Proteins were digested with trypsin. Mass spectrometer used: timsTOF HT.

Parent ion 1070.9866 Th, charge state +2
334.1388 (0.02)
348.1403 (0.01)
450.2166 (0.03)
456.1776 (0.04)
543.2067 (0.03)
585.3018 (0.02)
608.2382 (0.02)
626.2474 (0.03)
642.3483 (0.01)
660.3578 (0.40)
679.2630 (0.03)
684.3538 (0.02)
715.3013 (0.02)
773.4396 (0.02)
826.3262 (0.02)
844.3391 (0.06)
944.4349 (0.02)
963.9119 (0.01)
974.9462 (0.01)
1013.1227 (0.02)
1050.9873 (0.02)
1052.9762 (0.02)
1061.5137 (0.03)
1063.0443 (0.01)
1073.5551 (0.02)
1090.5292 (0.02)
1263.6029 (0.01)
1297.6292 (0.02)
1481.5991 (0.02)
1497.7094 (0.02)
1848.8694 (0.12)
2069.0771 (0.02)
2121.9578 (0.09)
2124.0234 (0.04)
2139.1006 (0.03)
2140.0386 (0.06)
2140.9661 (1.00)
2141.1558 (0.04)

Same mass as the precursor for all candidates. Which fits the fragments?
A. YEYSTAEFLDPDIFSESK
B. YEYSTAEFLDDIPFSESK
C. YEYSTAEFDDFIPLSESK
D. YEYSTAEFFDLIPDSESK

C, sequence YEYSTAEFDDFIPLSESK. How many b and y ions match? 8 for A, 8 for B, 11 for C and 8 for D.

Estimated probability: 99%
Peak assignments: y4 = 450.2166 | b3 = 456.1776 | b4 = 543.2067 | b5-H2O = 626.2474 | y6-H2O = 642.3483 | y6 = 660.3578 | b6 = 715.3013 | y7 = 773.4396 | b7-H2O = 826.3262 | b7 = 844.3391 | y11 = 1297.6292 | b12 = 1481.5991 | y13 = 1497.7094 | y16 = 1848.8694 | prec = 2140.9661